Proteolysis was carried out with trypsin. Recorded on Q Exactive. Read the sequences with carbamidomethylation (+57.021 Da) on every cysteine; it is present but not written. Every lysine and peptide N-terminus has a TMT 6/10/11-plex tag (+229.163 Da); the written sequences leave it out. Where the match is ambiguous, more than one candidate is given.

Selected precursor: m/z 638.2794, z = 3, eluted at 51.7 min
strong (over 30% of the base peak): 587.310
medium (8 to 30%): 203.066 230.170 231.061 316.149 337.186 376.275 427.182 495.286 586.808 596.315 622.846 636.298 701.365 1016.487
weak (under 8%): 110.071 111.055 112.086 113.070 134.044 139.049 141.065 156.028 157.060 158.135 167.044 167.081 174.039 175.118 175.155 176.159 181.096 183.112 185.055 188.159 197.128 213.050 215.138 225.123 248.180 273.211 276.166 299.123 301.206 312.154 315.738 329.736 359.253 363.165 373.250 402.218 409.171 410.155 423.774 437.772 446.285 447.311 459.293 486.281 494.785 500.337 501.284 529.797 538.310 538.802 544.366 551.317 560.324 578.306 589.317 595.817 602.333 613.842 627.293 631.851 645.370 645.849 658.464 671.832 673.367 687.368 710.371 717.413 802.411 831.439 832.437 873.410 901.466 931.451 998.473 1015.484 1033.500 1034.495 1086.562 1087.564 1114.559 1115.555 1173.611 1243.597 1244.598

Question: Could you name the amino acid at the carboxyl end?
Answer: It is aspartate (D).

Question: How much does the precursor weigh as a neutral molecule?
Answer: Multiplying (m/z − 1.00728) by 3 gives a neutral mass of 1911.816 Da.

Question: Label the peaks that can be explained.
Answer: [(134.044, "y(1)"), (203.066, "y(2)-H3PO4"), (230.170, "whole tag"), (273.211, "a(1)"), (301.206, "b(1)"), (316.149, "y(3)-H3PO4"), (329.736, "b(2)++"), (373.250, "b(3)++"), (437.772, "b(4)++"), (486.281, "b(5)-H2O++"), (495.286, "b(5)++"), (529.797, "b(6)-H3PO4++"), (587.310, "b(7)-H3PO4++"), (627.293, "b(7)-H2O++"), (636.298, "b(7)++"), (658.464, "b(2)"), (701.365, "b(9)-H3PO4++"), (1173.611, "b(7)-H3PO4")]

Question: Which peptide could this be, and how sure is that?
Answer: AKSEDS(+79.97)DVELS(+79.97)D (99%)